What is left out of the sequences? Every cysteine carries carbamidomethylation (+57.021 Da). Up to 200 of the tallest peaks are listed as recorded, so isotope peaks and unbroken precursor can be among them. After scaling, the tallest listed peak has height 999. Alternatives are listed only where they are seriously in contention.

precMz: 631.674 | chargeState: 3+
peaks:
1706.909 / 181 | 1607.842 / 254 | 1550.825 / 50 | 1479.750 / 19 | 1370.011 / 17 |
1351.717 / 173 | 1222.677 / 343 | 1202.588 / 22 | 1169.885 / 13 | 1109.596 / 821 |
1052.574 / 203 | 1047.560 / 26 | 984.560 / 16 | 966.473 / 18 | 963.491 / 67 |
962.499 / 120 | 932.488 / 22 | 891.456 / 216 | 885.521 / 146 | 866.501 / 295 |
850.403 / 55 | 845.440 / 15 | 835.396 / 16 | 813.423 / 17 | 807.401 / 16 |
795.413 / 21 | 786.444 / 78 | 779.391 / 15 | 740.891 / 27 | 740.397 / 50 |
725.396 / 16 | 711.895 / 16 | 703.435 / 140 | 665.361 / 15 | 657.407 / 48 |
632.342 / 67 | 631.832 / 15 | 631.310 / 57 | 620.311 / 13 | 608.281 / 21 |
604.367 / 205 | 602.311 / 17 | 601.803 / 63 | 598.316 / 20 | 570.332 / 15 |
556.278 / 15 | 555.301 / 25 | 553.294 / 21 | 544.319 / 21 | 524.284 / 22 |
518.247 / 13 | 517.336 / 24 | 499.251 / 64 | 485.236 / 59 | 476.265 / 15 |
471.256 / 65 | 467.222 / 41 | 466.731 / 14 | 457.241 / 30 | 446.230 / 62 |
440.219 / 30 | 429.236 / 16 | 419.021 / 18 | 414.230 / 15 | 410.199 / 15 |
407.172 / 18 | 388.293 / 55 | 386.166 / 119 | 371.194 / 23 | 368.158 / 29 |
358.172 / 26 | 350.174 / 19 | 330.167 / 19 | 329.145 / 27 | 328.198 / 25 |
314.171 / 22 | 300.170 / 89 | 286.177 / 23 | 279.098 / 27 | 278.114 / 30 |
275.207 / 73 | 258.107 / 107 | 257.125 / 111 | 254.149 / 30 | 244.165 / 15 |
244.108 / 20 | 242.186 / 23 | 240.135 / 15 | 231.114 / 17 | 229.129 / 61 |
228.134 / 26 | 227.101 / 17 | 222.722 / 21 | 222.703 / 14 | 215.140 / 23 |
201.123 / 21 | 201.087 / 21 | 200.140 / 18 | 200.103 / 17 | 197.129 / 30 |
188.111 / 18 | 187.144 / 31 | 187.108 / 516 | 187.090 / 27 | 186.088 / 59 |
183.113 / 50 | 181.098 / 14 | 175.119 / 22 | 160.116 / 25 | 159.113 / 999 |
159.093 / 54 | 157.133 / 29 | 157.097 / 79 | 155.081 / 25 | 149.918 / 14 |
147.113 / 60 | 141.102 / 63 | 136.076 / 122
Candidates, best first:
- SVVGAGAEIGWYVSELKK, 99%
PTMs: none
Theoretical neutral mass: 1892.0044 Da
Intensity explained: 67%
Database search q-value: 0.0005
From protein: NADH:flavin oxidoreductase/NADH oxidase N-terminal domain-containing protein (SMACR_05119, A0A8S8ZSU6)
Position in protein: 409-426
Protein's organism: Sordaria macrospora
Observed mass: 1892.000 Da
Order not fixed by the main ion series: S1-V2
Interpreted peaks:
  136.076 Y immonium
  147.113 y1+
  157.097 VG internal
  159.093 W immonium
  159.113 a2+
  160.116 a2+ isotope
  186.088 GAG internal
  187.108 b2+
  188.111 b2+ isotope
  200.103 AGA internal
  201.087 AE internal
  228.134 VGA internal
  242.186 LK internal
  244.108 GW internal
  257.125 GAGA internal
  258.107 GAE internal
  275.207 y2+
  286.177 b3+
  314.171 AEI internal
  329.145 AGAE internal
  330.167 SEL internal
  371.194 GAEI internal
  388.293 y3+
  407.172 GWY internal
  414.230 b5+
  429.236 VSEL internal
  471.256 b6+
  517.336 y4+
  524.284 b7-H2O+
  555.301 y9++
  604.367 y5+
  703.435 y6+
  711.895 y12++
  740.397 y13++
  795.413 y15-H2O++
  845.440 y16-NH3++
  866.501 y7+
  1052.574 y8+
  1109.596 y9+
  1222.677 y10+
  1351.717 y11+
  1550.825 y14+
  1607.842 y15+
  1706.909 y16+

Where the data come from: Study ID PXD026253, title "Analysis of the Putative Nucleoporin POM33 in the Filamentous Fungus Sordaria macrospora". Source species: Sordaria macrospora. The study asks which proteins interact with the putative nucleoporin POM33 in Sordaria macrospora, and whether it anchors the STRIPAK complex. TagRFP-T pulldowns from a POM33-TagRFP-T complemented deletion strain were compared with a free TagRFP-T control strain, with three biological replicates in two independent experiments, followed by label-free quantification. Sample conditions: material: mycelium; medium: biomalt maize medium (BMM), liquid; time: 3 days growth; extract: anti-TagRFP-T pulldown, in-gel tryptic digest. Proteins were cut into peptides with trypsin. Acquired on Q Exactive HF. Peaks come from MaxQuant's processed lists, in which most multiply charged fragments are given as 1+.